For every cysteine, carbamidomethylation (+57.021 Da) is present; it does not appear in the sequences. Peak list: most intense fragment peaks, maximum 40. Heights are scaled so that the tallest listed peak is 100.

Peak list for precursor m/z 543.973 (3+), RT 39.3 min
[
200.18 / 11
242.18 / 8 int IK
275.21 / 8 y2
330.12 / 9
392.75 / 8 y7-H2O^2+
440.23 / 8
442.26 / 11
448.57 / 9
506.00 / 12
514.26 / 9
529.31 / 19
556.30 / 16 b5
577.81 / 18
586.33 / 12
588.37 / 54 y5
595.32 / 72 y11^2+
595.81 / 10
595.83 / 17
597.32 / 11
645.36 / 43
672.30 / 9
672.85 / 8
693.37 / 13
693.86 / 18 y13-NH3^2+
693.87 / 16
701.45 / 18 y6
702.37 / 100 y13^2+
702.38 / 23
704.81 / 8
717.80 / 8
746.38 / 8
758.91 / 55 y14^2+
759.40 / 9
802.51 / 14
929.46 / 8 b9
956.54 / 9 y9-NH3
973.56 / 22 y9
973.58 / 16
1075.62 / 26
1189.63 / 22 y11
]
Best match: LIDVDTGNTIAEIKK
Estimated confidence: confident, 99%
Calculated monoisotopic mass: 1628.8985 Da | Protein: Ubiquitin-like domain-containing protein (NEF87_002374, A0ABY6HRF6) | Protein positions: 19-33 | Neutral mass: 1628.897 Da | Residues the ladder does not order: D3-V4, G7-T9, A11-I13

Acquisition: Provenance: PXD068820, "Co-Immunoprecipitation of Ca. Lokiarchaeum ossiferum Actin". The sample material stems from Candidatus Lokiarchaeum ossiferum. The sample: material: formaldehyde-crosslinked cell lysate; treatment: IgG beads (control); extract: immunoprecipitation, on-bead digest. Proteolysis was carried out with trypsin. MS/MS acquired on timsTOF HT.